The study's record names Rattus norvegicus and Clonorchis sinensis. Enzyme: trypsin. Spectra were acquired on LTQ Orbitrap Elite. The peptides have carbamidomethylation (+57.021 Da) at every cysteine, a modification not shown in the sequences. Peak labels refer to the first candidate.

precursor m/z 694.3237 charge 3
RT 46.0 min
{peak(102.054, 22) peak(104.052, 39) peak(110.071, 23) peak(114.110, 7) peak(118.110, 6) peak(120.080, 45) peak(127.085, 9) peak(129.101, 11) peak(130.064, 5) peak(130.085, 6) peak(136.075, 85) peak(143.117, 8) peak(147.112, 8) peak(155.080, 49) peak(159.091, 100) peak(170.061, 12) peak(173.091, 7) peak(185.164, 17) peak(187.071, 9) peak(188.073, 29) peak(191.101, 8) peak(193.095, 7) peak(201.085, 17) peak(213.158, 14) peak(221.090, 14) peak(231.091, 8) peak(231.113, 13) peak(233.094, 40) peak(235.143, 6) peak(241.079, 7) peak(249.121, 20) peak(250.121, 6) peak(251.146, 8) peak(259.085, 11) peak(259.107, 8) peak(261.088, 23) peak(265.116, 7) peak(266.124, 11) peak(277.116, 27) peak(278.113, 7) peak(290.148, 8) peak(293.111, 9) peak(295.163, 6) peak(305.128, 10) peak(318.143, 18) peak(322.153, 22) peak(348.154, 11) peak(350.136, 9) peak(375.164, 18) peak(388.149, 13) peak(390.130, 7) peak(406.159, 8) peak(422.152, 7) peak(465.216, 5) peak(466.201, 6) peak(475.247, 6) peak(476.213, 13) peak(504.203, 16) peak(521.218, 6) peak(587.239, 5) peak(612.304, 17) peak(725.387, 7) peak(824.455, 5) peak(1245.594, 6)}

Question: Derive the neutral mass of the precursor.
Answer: Neutral mass = 3 × (m/z − 1.00728) = 2079.949 Da.

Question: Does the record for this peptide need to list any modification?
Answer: Modifications to report: none.

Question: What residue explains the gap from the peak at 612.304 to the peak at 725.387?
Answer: The difference is 113.083, which corresponds to leucine or isoleucine (L/I), residue mass 113.084.

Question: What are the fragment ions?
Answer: immonium E at 102.054 | immonium M at 104.052 | immonium H at 110.071 | immonium F at 120.080 | y1-H2O+ at 129.101 | y1-NH3+ at 130.085 | immonium Y at 136.075 | y1+ at 147.112 | a2+ at 233.094 | b2+ at 261.088 | internal-FEA at 348.154 | internal-EEF-H2O at 388.149 | b3+ at 390.130 | internal-EEF at 406.159 | internal-YEE at 422.152 | internal-HQAE at 466.201 | y4+ at 475.247 | internal-VYEE at 521.218 | y5+ at 612.304 | y6+ at 725.387 | y7+ at 824.455 | y10+ at 1245.594

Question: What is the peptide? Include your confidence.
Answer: MEEFEAVYEEVLHQAEK (high)

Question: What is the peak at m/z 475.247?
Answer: That's y4+ at m/z 475.247, in other words the last 4 residues (QAEK), charge 1+.

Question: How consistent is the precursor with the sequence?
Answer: Referenced to the computed m/z of 694.3226, the error is +1.6 ppm.

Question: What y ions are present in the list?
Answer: y1, y4, y5, y6, y7 and y10.

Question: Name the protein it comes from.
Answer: Cystathionine gamma-lyase (CSKR_101598, A0A8T1M4K3, Clonorchis sinensis), residues 1 to 17.